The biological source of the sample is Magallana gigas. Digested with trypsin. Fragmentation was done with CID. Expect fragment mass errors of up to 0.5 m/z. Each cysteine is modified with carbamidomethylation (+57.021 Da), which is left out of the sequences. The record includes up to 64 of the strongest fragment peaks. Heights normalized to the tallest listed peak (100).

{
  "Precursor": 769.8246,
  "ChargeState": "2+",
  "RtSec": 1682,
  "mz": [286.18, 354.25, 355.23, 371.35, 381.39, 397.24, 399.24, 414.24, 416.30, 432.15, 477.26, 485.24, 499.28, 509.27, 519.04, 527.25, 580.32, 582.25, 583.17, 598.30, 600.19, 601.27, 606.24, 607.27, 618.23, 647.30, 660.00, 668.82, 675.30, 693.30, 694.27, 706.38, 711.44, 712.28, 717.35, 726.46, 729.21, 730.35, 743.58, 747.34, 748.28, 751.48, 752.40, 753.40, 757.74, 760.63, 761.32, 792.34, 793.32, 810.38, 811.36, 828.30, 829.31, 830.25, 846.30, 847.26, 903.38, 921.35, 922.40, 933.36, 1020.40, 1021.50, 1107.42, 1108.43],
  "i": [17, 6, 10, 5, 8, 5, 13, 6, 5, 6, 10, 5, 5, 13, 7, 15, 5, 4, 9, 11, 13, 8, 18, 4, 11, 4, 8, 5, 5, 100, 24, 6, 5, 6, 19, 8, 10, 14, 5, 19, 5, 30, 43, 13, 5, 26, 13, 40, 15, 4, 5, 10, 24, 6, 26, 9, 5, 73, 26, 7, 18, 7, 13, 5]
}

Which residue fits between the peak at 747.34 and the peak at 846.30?
The gap comes to 98.96. The residue that fits is valine (V), residue mass 99.07.

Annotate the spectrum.
477.26,y4
606.24,y5 +E
693.30,y6 +S
792.34,y7 +V
921.35,y8 +E
1020.40,y9 +V
1107.42,y10 +S
668.82,y12^2+ +ND
726.46,y13^2+ +D
432.15,b4
519.04,b5 +S
618.23,b6 +V
747.34,b7 +E
846.30,b8 +V
933.36,b9 +S
675.30,y6-H2O
903.38,y8-H2O
414.24,b4-H2O
600.19,b6-H2O
729.21,b7-H2O
828.30,b8-H2O
829.31,b8-NH3
760.63,precursor-H2O^2+
607.27,y5 isotope
694.27,y6 isotope
748.28,b7 isotope
793.32,y7 isotope
830.25,b8-NH3 isotope
847.26,b8 isotope
922.40,y8 isotope
1021.50,y9 isotope
1108.43,y10 isotope

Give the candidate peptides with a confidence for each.
SDNDSVEVSEENSK - 99%

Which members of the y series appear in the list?
y4, y5, y6, y7, y8, y9, y10, y12 and y13.